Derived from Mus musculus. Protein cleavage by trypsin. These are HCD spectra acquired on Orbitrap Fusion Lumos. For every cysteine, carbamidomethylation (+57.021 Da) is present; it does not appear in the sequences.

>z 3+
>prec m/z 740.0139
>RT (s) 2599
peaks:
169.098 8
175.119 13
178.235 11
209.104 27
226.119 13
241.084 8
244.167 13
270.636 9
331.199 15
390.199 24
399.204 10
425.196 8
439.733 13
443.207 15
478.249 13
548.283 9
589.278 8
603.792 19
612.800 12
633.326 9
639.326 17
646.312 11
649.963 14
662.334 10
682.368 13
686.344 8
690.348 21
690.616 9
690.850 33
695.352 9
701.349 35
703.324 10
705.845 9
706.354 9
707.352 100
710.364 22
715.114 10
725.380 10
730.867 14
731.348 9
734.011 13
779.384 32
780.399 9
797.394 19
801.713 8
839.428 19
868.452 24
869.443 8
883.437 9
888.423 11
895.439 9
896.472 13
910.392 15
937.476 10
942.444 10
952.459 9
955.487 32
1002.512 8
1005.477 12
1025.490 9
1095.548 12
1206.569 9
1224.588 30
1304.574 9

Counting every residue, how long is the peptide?
21 residues in total.

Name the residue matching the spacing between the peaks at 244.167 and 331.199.
The observed gap, 87.032, agrees with the residue mass of serine (S), 87.032.

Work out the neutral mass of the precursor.
2217.020 Da [(m/z − 1.00728) × 3].

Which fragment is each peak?
707.35: p-H3PO4^3, 955.49: y9, 779.38: b8-H2O, 1224.59: y12-H3PO4, 209.10: b2, 390.20: b8-H2O^2, 868.45: y8, 710.36: b7, 839.43: y17-H3PO4^2, 797.39: b8, 639.33: b6, 331.20: y3, 443.21: b4, 244.17: y2, 226.12: y4-NH3^2, 439.73: b9-H2O^2, 896.47: b9, 682.37: a7, 478.25: y9^2, 734.01: p-H2O^3, 1005.48: y19^2, 612.80: y12-H3PO4^2, 1095.55: y11-H3PO4, 888.42: y17^2, 662.33: y13-H3PO4^2, 937.48: y9-H2O, 399.20: b8^2, 548.28: y11-H3PO4^2, 1304.57: y12-H2O, 895.44: b18-H3PO4^2, 270.64: b5^2, 1025.49: b10, 705.85: y14-H3PO4^2, 425.20: b4-H2O

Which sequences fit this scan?
HAFSPVASVES[Phospho]ASGETLHSPK
Posterior probability: 0.90
Alternatives: HAFSPVASVESAS[Phospho]GETLHSPK (prob. 0.05)

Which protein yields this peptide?
Alpha-2-HS-glycoprotein (Ahsg, P29699), residues 302 to 322.

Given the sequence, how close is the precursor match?
The m/z should be 740.0107 in theory, so the error is +4.3 ppm.

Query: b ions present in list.
b2, b4, b5, b6, b7, b8, b9 and b10.